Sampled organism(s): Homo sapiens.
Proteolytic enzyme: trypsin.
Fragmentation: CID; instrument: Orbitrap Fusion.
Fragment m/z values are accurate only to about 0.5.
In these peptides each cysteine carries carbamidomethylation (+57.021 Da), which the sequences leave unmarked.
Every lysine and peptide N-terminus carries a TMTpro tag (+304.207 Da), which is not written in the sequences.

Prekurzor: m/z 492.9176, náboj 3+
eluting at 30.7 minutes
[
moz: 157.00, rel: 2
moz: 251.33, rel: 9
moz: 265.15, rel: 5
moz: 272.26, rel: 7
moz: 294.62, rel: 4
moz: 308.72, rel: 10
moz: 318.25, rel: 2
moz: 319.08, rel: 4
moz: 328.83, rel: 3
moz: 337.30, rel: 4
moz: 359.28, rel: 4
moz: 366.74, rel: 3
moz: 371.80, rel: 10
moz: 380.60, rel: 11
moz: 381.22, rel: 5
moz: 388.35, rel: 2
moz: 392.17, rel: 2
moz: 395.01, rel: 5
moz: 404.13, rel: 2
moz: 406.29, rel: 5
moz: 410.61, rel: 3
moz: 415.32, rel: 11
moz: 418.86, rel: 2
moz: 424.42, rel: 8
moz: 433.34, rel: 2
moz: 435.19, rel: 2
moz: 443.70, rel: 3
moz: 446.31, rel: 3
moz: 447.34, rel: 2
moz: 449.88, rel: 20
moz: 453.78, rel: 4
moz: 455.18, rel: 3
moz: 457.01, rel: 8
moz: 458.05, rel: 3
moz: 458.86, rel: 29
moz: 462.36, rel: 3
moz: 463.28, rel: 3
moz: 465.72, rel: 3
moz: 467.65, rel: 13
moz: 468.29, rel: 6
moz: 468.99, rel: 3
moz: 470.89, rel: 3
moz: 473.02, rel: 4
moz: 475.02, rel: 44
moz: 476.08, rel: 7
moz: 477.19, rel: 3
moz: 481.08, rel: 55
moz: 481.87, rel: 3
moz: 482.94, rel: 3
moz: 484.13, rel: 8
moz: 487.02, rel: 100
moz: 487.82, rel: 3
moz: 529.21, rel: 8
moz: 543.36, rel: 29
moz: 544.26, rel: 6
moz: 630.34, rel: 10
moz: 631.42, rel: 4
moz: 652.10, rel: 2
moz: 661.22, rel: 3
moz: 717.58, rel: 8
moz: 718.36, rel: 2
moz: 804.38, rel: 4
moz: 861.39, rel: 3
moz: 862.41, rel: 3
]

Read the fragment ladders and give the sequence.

The precursor appears at m/z 492.9176 with charge 3+; its neutral mass is 1475.731 Da.

y ladder from the C-terminus, baseline water + proton = 19.018:
y? 446.31: +427.29 = an unread stretch
y? 543.36: +97.05 = P
y? 630.34: +86.98 = S
y? 804.38: +174.04 = tentatively S + S
y? 861.39: +57.01 = G
Spacing between the final y ion and MH+: 615.35 = an unread stretch

b series read N-terminus first; origin at a proton (1.007):
b1 392.17: +391.16 = S with the terminal +304.21
b2 529.21: +137.04 = H

From b 529.21, y 861.39 and the neutral mass: 87.15 = S

Together the steps give SHSG<174.04>SP<427.29>, with each open stretch written as its mass.

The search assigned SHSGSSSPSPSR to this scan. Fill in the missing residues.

174.04: SS, 174.064 by calculation
427.29: SPSR, 427.218 by calculation
Whole peptide: calculated 1475.729 Da, measured 1475.731.

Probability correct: 99%
What each peak is: p-H2O+++ = 487.02, y_10++ = 475.02, y_5 = 543.36, b_7-H2O++ = 458.86, b_7++ = 467.65, b_6-H2O++ = 415.32, b_5++ = 380.60, b_5-H2O++ = 371.80, y_6 = 630.34, b_3++ = 308.72, b_2 = 529.21, y_5 iso1 = 544.26, y_6 iso1 = 631.42, y_8 = 804.38, y_9 = 861.39, y_4 = 446.31, b_1 = 392.17